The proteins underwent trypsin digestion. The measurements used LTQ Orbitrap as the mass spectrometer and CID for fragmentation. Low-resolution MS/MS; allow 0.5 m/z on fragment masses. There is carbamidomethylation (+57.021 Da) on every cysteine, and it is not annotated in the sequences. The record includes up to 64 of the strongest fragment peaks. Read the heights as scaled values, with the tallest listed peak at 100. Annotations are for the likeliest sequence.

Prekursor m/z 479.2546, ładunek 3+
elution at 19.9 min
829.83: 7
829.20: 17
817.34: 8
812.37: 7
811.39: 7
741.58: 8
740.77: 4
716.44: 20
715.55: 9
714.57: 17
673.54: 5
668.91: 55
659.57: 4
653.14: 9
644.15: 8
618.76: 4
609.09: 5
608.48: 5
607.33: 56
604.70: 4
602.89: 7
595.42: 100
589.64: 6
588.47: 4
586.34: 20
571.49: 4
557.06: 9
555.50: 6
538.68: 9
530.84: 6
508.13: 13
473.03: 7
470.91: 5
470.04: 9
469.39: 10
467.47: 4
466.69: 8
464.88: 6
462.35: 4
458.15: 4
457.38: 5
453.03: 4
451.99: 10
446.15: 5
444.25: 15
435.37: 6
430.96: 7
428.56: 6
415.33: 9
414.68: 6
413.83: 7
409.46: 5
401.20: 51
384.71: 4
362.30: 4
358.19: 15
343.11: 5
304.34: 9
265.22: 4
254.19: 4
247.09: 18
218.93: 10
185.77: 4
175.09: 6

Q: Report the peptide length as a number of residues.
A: Peptide length = 12 residues.

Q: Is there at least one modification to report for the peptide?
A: Yes: oxidation on M9.

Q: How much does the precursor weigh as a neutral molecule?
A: Using (m/z − 1.00728) × 3, the mass is 1434.742 Da.

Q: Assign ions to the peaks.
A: {"y10^2": 595.42, "y5": 607.33, "y11^2": 668.91, "y10-18^2": 586.34, "b6": 716.44, "b2": 247.09, "b7": 829.20, "b3-18": 358.19, "y4": 508.13, "b9^2": 538.68, "y5^2": 304.34, "b7^2": 415.33, "y8^2": 466.69, "y7": 817.34, "y9^2": 530.84, "b8^2": 464.88, "y5 M+1": 608.48, "y3-18": 343.11}

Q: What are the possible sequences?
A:
- VFEKDPIVM(ox)VDK | very strong, 99%